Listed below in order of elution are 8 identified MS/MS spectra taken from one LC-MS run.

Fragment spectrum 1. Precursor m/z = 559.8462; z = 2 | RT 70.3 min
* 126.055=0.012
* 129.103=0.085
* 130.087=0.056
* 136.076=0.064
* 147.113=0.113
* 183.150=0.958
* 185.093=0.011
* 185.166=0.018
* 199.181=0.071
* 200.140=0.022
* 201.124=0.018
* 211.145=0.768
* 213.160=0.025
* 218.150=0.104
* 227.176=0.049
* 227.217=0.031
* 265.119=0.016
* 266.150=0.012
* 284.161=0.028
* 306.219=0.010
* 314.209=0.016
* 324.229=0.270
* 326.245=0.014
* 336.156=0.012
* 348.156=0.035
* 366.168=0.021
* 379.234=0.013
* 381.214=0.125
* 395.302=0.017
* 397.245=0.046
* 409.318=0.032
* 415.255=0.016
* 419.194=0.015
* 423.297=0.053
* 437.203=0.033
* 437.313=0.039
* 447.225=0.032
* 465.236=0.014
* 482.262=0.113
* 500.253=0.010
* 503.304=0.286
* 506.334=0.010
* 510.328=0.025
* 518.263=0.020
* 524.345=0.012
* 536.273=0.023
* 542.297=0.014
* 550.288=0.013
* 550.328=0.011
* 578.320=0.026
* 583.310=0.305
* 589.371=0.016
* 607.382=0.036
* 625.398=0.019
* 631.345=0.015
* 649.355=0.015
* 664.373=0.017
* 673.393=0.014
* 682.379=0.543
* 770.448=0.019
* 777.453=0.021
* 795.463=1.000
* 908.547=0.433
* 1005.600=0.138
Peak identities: 795.463: y7; 183.150: a2; 211.145: b2; 682.379: y6; 908.547: y8; 583.310: y5; 503.304: y9++; 324.229: b3; 1005.600: y9; 381.214: y3; 147.113: y1; 482.262: y4; 218.150: y2; 129.103: y1-H2O; 199.181: II-CO internal; 136.076: imm Y; 130.087: y1-NH3; 423.297: PIIV internal; 227.176: II internal; 437.313: b4; 348.156: TTY-H2O internal; 437.203: TTYA internal; 409.318: a4; 213.160: IV internal; 200.140: y2-H2O; 366.168: TTY internal; 777.453: y7-H2O; 625.398: PIIVTT internal; 201.124: y2-NH3; 185.166: IV-CO internal; 664.373: y6-H2O; 265.119: TY internal; 415.255: IVTT internal; 314.209: IVT internal; 465.236: y4-NH3; 326.245: IIV internal; 336.156: TYA internal; 524.345: PIIVT internal; 306.219: b3-H2O
Peptide: LPIIVTTYAK
Confidence in the match: almost certain, 99%

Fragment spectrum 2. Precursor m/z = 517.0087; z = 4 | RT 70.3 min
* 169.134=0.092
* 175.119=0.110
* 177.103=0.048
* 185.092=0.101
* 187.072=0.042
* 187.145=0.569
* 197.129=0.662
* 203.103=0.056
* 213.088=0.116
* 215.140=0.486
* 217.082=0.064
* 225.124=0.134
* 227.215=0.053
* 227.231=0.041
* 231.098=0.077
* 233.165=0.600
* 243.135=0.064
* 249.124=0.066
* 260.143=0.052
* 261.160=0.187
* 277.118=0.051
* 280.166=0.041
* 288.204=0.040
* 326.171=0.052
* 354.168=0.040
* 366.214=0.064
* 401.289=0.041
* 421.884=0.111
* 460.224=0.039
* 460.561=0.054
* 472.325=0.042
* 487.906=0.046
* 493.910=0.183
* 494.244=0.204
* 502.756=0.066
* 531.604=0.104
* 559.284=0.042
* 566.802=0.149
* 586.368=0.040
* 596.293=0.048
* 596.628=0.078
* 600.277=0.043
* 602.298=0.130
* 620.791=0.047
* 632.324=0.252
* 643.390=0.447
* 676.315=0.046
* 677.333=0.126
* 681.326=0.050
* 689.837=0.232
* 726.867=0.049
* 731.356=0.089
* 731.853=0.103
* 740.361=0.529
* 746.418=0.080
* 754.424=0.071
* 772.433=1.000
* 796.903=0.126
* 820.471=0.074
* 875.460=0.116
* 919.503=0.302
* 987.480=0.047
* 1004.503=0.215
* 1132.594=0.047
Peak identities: 740.361: y12++; 215.140: a2; 632.324: y10++; 689.837: y11++; 1004.503: y8; 494.244: y8-NH3++; 493.910: y12+++; 566.802: y9++; 225.124: b2-H2O; 602.298: b15+++; 796.903: y13++; 213.088: ET-H2O internal; 875.460: y7; 421.884: y10+++; 531.604: y13+++; 731.853: y12-NH3++; 731.356: y12-H2O++; 746.418: y6; 231.098: ET internal; 502.756: y8++; 217.082: TD internal; 243.135: b2; 203.103: ET-CO internal; 460.561: y11+++ 13C; 260.143: MK internal; 681.326: y11-NH3++; 987.480: y8-NH3; 1132.594: y9; 354.168: b3-H2O; 460.224: y11+++
Peptide: ELETLTDMKEELDRTNK
Confidence in the match: almost certain, 99%

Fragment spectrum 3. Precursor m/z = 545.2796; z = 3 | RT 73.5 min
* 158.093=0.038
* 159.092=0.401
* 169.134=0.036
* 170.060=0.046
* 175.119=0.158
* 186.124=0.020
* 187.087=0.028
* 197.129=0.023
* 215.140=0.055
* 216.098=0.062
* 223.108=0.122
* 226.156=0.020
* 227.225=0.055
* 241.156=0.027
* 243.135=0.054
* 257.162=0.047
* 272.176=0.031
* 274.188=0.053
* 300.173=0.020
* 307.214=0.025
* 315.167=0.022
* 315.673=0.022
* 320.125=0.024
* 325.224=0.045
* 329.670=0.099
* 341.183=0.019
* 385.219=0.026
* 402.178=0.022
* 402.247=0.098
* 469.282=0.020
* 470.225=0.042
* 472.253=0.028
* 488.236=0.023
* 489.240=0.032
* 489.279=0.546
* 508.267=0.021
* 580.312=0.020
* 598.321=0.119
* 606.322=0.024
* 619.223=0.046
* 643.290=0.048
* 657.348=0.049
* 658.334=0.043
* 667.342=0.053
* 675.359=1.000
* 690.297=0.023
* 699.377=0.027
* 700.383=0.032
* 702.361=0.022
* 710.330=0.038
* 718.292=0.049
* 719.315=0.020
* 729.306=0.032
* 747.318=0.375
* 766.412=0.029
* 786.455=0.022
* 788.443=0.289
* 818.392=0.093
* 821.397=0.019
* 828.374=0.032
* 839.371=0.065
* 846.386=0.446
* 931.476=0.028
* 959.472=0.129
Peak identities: 675.359: y5; 489.279: y4; 846.386: b8; 159.092: imm W; 747.318: b7; 788.443: y6; 175.119: y1; 959.472: b9; 598.321: b6; 329.670: y5-NH3++; 402.247: y3; 818.392: a8; 216.098: SQ internal; 274.188: y2; 657.348: y5-H2O; 257.162: y2-NH3; 619.223: PVGSEC[+45.9877] internal; 325.224: b3; 658.334: y5-NH3; 470.225: PVGSE internal; 158.093: y1-NH3; 169.134: PV-CO internal; 828.374: b8-H2O; 729.306: b7-H2O; 272.176: IW-CO internal; 931.476: a9; 472.253: y4-NH3; 385.219: y3-NH3; 307.214: b3-H2O; 197.129: PV internal; 402.178: WSQ internal; 315.167: SQV internal; 300.173: IW internal; 580.312: b6-H2O; 226.156: b2; 469.282: b5; 341.183: PVGS internal
Peptide: KPVGSEC[+45.9877]VIWSQVR
Confidence in the match: highly likely, 90%

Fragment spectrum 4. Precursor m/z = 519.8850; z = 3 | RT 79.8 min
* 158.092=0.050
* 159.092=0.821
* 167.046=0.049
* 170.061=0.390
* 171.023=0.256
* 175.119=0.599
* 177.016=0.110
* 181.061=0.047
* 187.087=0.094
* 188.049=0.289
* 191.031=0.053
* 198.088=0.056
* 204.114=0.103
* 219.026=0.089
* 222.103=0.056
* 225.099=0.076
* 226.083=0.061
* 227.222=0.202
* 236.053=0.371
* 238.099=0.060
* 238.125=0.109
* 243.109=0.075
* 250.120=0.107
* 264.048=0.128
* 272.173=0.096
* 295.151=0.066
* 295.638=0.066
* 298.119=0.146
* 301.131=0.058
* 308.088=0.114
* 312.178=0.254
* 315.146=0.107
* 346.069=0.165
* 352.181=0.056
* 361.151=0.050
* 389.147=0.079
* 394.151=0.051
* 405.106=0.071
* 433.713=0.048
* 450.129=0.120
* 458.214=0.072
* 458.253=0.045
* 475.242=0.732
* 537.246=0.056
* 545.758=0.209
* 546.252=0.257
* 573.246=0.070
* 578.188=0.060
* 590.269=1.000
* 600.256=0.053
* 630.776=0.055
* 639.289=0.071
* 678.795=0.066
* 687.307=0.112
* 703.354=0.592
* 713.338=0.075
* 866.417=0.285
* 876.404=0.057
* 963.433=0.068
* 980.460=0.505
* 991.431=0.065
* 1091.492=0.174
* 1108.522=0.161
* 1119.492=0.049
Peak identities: 590.269: y4; 159.092: imm W; 475.242: y3; 175.119: y1; 703.354: y5; 980.460: y7; 236.053: a2; 866.417: y6; 546.252: y8-NH3++; 312.178: y2; 545.758: y8-H2O++; 1091.492: y8-NH3; 1108.522: y8; 264.048: b2; 450.129: b3; 238.125: y3++; 315.146: WQ internal; 243.109: QN internal; 458.214: y3-NH3; 639.289: y9-NH3++; 573.246: y4-NH3; 963.433: y7-NH3; 295.151: y2-NH3; 295.638: y4++; 578.188: b4; 301.131: YH internal; 352.181: y5++; 158.092: y1-NH3; 433.713: y6++
Peptide: NC[+45.9877]WQNYLDYHR
Confidence in the match: highly likely, 90%

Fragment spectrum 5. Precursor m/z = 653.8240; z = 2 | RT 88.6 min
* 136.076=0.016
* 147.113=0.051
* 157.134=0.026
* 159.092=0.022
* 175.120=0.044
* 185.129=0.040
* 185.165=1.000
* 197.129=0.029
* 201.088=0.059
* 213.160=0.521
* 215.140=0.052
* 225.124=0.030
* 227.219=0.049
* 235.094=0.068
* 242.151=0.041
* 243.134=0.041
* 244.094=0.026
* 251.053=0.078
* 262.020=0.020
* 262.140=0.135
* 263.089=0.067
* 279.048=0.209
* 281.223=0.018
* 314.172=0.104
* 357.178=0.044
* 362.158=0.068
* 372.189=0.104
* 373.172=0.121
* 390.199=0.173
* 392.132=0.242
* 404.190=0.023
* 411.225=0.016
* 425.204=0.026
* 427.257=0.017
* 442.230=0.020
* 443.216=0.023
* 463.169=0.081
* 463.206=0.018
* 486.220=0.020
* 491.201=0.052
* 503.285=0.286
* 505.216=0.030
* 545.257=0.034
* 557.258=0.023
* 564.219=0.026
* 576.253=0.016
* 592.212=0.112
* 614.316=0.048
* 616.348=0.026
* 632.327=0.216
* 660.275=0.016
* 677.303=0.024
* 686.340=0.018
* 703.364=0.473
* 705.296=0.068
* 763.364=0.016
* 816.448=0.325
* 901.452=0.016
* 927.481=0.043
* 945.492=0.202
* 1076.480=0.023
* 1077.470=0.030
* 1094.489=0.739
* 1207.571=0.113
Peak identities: 185.165: a2; 1094.489: y9; 213.160: b2; 703.364: y6; 816.448: y7; 503.285: y4; 392.132: LC[+45.9877]E internal; 632.327: y5; 279.048: C[+45.9877]E internal; 945.492: y8; 390.199: y3; 262.140: y2; 373.172: y3-NH3; 1207.571: y10; 372.189: y3-H2O; 314.172: ELA internal; 463.169: C[+45.9877]ELA internal; 251.053: C[+45.9877]E-CO internal; 362.158: b3; 235.094: LC[+45.9877]-CO internal; 263.089: LC[+45.9877] internal; 201.088: AE internal; 491.201: b4; 215.140: EL-CO internal; 147.113: y1; 614.316: y5-H2O; 357.178: LQD internal; 927.481: y8-H2O; 242.151: LQ internal; 243.134: EL internal; 185.129: LA internal; 1077.470: y9-NH3; 225.124: EL-H2O internal; 505.216: LC[+45.9877]EL internal; 244.094: QD internal; 157.134: LA-CO internal; 1076.480: y9-H2O; 443.216: ELAE internal; 442.230: AELQ internal; 486.220: ELQD internal; 463.206: a4; 686.340: y6-NH3; 427.257: LAEL internal
Peptide: VLC[+45.9877]ELAELQDK
Confidence in the match: highly likely, 90%

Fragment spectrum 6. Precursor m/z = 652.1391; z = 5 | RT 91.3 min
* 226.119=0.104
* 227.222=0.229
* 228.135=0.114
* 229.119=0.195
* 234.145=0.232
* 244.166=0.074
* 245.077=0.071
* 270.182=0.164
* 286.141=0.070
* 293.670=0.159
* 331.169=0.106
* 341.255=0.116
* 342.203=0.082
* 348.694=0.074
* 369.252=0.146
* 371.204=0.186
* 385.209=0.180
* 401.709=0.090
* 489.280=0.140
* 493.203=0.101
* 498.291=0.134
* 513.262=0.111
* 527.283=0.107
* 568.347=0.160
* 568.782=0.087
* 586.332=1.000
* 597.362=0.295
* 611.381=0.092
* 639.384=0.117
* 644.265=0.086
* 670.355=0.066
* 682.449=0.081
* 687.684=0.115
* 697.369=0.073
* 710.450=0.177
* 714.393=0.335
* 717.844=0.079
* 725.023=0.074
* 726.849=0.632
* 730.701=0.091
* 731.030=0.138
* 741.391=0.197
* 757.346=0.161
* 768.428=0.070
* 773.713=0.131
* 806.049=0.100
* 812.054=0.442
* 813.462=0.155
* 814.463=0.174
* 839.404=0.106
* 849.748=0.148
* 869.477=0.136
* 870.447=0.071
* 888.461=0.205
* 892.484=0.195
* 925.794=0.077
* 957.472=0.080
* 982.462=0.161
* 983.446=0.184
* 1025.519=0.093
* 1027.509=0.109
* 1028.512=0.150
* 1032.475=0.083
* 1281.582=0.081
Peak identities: 726.849: y13++; 812.054: y21+++; 597.362: b6; 234.145: y2; 888.461: y8; 741.391: y7; 371.204: y3; 385.209: GVLD internal; 710.450: b7; 270.182: b3; 849.748: y22+++; 369.252: b4; 731.030: y19+++ 13C; 773.713: y20+++; 341.255: a4; 687.684: y18+++; 513.262: y9++; 839.404: y15++; 1025.519: y9; 730.701: y19+++; 568.782: y10-NH3++; 342.203: LDI internal; 682.449: a7; 717.844: y13-H2O++; 925.794: y24+++; 870.447: y8-H2O; 670.355: y6
Peptide: LVGVLDILDEENRLPQPSDQHFAEAVHSK
Confidence in the match: almost certain, 99%

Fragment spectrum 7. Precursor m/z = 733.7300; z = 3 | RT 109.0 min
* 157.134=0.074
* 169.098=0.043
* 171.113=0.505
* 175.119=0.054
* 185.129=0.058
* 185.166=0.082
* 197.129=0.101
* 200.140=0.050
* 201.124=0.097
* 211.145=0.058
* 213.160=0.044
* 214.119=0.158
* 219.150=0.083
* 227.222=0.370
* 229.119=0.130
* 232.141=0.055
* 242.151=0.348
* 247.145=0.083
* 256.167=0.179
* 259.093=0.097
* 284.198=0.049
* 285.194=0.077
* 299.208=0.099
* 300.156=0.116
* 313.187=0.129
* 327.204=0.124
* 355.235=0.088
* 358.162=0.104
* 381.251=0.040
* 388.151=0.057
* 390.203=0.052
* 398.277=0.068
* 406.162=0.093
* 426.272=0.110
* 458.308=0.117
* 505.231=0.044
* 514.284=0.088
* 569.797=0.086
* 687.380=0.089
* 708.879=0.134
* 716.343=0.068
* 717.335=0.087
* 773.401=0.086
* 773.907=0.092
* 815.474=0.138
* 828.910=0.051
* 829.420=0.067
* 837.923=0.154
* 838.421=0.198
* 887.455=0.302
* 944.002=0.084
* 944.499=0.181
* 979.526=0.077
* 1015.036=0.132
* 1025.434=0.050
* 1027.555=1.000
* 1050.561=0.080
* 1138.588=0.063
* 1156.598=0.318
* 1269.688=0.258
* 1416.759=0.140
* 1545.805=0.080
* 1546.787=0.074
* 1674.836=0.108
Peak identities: 1027.555: y9; 171.113: b2; 242.151: b3; 1156.598: y10; 887.455: y15++; 1269.688: b12; 838.421: y14++ 13C; 944.499: y16++ 13C; 256.167: AAL internal; 214.119: AAA internal; 837.923: y14++; 1416.759: y12; 815.474: y7; 708.879: y12++; 1015.036: y18++; 229.119: VE internal; 313.187: b4; 327.204: AAAL internal; 458.308: y4; 426.272: b5; 1674.836: y14; 358.162: VEE internal; 201.124: VE-CO internal; 259.093: EE internal; 406.162: EEF internal; 773.907: y13++ 13C; 687.380: y6; 514.284: y9++; 355.235: AALV internal; 773.401: y13++; 569.797: y10-H2O++; 944.002: y16++; 185.166: LV-CO internal; 1545.805: y13; 1050.561: y19++; 979.526: y17++; 285.194: a4; 157.134: AL-CO internal; 398.277: a5; 1138.588: y10-H2O; 185.129: AL internal; 388.151: EEF-H2O internal; 232.141: y2; 175.119: y1; 390.203: EFL internal; 828.910: y14-H2O++; 284.198: ALV internal; 505.231: VEEF internal; 213.160: LV internal
Peptide: VAAALVEEFLEPDKNDLLGR
Confidence in the match: almost certain, 99%

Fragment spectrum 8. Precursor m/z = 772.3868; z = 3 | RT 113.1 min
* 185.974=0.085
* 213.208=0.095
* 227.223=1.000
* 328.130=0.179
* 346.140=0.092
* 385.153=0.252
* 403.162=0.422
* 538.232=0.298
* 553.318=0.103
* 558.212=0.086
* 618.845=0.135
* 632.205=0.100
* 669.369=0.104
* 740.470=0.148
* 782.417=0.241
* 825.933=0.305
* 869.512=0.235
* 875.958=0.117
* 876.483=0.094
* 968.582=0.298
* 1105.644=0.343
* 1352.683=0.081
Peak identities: 403.162: b4; 1105.644: y9; 825.933: y14++; 968.582: y8; 385.153: b4-H2O; 782.417: y13++; 869.512: y7; 328.130: b3-H2O; 740.470: y6; 618.845: y10++; 669.369: y11++; 346.140: b3
Peptide: [Gln->pyro-Glu]-QFSGYVSPETMHVEPLILER
Confidence in the match: almost certain, 99%

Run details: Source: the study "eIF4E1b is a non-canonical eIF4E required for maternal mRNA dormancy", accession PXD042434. The sample was taken from Danio rerio. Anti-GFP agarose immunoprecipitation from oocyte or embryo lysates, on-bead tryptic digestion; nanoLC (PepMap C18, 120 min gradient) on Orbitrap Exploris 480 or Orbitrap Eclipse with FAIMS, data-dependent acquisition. For digestion, trypsin was used. Fragmentation was carried out by HCD.